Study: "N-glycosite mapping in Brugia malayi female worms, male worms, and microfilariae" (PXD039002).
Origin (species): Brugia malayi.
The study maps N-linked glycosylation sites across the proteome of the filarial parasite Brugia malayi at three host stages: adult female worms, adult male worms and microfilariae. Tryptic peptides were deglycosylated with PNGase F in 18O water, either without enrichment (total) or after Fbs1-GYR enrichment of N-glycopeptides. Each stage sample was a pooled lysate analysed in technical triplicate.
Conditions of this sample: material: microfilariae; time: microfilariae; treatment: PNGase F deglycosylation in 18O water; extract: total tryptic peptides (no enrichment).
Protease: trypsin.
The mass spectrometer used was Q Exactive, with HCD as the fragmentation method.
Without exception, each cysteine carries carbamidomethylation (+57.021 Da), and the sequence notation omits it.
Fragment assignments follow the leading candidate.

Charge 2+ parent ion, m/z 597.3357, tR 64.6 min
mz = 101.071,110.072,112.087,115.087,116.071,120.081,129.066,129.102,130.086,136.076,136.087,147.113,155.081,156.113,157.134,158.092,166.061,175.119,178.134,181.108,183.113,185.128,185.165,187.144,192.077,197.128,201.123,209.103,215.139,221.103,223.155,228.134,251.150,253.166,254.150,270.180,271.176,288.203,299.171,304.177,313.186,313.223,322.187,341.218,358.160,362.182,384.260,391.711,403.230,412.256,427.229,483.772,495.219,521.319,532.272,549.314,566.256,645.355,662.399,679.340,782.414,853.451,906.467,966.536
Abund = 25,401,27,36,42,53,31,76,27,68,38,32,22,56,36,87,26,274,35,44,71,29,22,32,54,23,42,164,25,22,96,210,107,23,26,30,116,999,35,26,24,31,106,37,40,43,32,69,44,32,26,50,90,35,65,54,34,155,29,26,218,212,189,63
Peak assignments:
- 101.071: a2
- 110.072: immonium H
- 112.087: immonium R-17
- 129.066: b2
- 157.134: LA-28 internal
- 158.092: y1-17
- 175.119: y1
- 181.108: AH-28 internal
- 185.128: LA internal
- 209.103: AH internal
- 223.155: HL-28 internal
- 228.134: b3
- 251.150: HL internal
- 270.180: GVL internal
- 271.176: y2-17
- 288.203: y2
- 313.223: a4
- 322.187: LAH internal
- 341.218: b4
- 358.160: LED internal
- 384.260: a5
- 391.711: y6^2
- 403.230: y3
- 412.256: b5
- 427.229: y7^2
- 483.772: y8^2
- 495.219: HLED internal
- 521.319: a6
- 532.272: y4
- 549.314: b6
- 645.355: y5
- 662.399: b7
- 782.414: y6
- 853.451: y7
- 906.467: b9
- 966.536: y8
Top candidate: AGVLAHLEDLR - confident, 99%
Mods: none
Precursor error: +0.4 ppm
Intensity explained: 80%
Backbone bonds with an ion: 9 of 10
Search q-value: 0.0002
Measured neutral mass: 1192.657 Da
Order not fixed by the main ion series: A1-G2